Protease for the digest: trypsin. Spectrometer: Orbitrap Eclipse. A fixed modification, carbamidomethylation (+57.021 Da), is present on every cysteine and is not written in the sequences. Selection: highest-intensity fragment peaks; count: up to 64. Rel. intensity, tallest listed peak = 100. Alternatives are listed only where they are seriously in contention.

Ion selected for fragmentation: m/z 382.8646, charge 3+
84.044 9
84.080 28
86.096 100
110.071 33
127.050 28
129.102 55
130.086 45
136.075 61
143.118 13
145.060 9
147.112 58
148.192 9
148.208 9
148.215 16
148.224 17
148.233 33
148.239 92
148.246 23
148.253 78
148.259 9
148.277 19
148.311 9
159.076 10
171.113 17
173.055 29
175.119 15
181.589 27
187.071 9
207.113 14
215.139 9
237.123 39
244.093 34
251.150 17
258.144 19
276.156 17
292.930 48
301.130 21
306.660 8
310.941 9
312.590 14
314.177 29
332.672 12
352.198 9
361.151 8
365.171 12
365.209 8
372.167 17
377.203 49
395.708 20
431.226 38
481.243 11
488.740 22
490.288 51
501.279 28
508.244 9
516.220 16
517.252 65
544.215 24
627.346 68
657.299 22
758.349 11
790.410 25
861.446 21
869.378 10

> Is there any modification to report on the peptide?
No modification to report.

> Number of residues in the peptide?
The peptide has 10 residues.

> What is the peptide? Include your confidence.
LGDAYHITEK
Estimated confidence: 99%

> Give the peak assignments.
y(1)+ = 147.112 | y(2)+ = 276.156 | y(3)+ = 377.203 | y(4)+ = 490.288 | y(5)+ = 627.346 | y(5)++ = 314.177 | y(6)+ = 790.410 | y(6)++ = 395.708 | y(7)+ = 861.446 | y(7)++ = 431.226 | y(8)++ = 488.740 | y(9)++ = 517.252 | b(2)+ = 171.113 | b(6)+ = 657.299 | y(1)-H2O+ = 129.102 | y(1)-NH3+ = 130.086 | y(9)-H2O++ = 508.244 | a(2)+ = 143.118 | a(3)+ = 258.144 | GD-CO internal = 145.060 | DA-CO internal = 159.076 | GD internal = 173.055 | DA internal = 187.071 | IT internal = 215.139 | GDA internal = 244.093 | HI internal = 251.150 | YH internal = 301.130 | HIT internal = 352.198 | AYH internal = 372.167 | HITE internal = 481.243 | Imm-E-H2O = 84.044 | Imm-K-NH3 = 84.080 | Imm-L/I = 86.096 | Imm-H = 110.071 | Imm-Y = 136.075

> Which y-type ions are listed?
y1, y2, y3, y4, y5, y6, y7, y8 and y9.